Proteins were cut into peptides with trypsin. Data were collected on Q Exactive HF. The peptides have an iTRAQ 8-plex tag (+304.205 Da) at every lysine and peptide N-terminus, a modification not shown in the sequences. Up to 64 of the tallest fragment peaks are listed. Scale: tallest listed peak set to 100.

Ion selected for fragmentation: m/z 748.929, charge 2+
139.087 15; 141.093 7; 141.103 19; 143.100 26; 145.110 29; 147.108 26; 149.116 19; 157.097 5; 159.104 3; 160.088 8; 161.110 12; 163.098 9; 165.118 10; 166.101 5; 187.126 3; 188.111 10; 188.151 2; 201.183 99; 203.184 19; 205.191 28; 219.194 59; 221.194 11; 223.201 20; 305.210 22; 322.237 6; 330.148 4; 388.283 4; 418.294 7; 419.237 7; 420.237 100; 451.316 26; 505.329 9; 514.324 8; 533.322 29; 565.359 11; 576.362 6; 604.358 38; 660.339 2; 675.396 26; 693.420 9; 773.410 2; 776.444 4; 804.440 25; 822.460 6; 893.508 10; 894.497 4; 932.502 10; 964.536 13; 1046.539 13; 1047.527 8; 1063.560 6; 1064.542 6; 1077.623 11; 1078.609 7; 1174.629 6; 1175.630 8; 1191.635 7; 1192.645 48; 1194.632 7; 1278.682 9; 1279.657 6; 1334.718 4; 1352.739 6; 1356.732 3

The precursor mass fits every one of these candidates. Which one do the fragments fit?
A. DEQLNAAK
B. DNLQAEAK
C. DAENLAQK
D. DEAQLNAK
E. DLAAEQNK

E, peptide DLAAEQNK. b and y ions that find a matching peak: 4 for A, 4 for B, 4 for C, 4 for D and 14 for E.

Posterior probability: 99%
Peak labels:
m/z 451.316: y1
m/z 565.359: y2
m/z 693.420: y3
m/z 822.460: y4
m/z 893.508: y5
m/z 964.536: y6
m/z 1077.623: y7
m/z 420.237: b1
m/z 533.322: b2
m/z 604.358: b3
m/z 675.396: b4
m/z 804.440: b5
m/z 932.502: b6
m/z 1046.539: b7
m/z 505.329: a2
m/z 576.362: a3
m/z 776.444: a5
m/z 305.210: cleaved tag